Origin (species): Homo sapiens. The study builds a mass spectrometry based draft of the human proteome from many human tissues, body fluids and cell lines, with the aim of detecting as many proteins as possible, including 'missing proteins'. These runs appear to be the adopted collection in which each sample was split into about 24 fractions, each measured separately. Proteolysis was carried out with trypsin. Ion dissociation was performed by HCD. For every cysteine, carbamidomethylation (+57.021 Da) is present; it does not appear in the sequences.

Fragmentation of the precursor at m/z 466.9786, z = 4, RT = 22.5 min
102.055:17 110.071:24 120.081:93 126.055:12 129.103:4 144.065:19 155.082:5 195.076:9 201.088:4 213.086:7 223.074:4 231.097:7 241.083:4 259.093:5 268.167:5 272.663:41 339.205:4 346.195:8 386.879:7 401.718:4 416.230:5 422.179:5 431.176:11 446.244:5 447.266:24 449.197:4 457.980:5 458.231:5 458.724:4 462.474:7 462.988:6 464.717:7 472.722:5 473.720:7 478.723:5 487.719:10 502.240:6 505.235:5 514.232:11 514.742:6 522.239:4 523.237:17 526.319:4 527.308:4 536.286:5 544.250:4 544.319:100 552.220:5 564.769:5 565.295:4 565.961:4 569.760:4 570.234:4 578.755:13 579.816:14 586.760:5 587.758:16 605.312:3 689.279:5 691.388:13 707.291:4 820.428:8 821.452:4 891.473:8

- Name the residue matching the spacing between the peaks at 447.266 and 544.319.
  Gap of 97.053 observed, consistent with residue mass 97.053 for proline (P).

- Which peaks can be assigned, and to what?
  447.266 [y4] | 544.319 [y5 +P] | 272.663 [y5^2] | 691.388 [y6 +F] | 346.195 [y6^2] | 820.428 [y7 +E] | 891.473 [y8 +A] | 579.816 [y11^2 +PGI] | 386.879 [y11^3] | 259.093 [b2 +[Acetyl]-ES] | 431.176 [b8^2] | 487.719 [b9^2 +I] | 523.237 [b10^2 +A] | 587.758 [b11^2 +E] | 129.103 [y1-18] | 401.718 [y7-18^2] | 241.083 [b2-18] | 514.232 [b10-18^2] | 578.755 [b11-18^2] | 144.065 [a1] | 231.097 [a2] | 462.474 [p-18^4] | 155.082 [PG internal] | 201.088 [AE internal] | 268.167 [PGI internal] | 339.205 [PGIA internal] | 102.055 [Imm-E] | 110.071 [Imm-H] | 120.081 [Imm-F]

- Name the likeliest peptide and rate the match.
  [Acetyl]-ESSSHHPGIAEFPSRGK
Certainty: 99%

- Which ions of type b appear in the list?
  b2, b8, b9, b10 and b11.